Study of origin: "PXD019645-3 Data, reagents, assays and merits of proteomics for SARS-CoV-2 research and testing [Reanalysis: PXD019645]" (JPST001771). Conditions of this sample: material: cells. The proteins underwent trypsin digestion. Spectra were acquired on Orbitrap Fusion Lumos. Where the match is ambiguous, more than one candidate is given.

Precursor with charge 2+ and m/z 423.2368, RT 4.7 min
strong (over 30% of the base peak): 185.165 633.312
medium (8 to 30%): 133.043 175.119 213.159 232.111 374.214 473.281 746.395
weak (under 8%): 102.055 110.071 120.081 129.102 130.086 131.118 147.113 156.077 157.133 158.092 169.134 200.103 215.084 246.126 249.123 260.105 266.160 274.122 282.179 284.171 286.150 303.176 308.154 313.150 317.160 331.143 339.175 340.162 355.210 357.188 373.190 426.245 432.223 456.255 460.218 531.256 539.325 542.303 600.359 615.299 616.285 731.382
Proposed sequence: VLC(+57.02)VAQR
P(correct): 0.99
Lower-ranked matches: none close
Modified residues: carbamidomethylation on C3 | Calculated monoisotopic mass: 844.4589 Da | Mass error: +0.2 ppm | Explained intensity: 83% | Cleavages seen: 6 of 6 | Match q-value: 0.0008 | Observed mass: 844.459 Da | Order not shown by the fragments: none
Labelled peaks: 175.119 = y1, 303.176 = y2, 374.214 = y3, 473.281 = y4, 633.312 = y5, 317.160 = y5++, 746.395 = y6, 213.159 = b2, 373.190 = b3, 158.092 = y1-NH3, 286.150 = y2-NH3, 357.188 = y3-NH3, 456.255 = y4-NH3, 616.285 = y5-NH3, 185.165 = a2, 200.103 = internal AQ, 232.111 = internal C(+57.02)V-CO, 246.126 = internal LC(+57.02)-CO, 260.105 = internal C(+57.02)V, 274.122 = internal LC(+57.02), 331.143 = internal C(+57.02)VA, 133.043 = Imm-C(cam)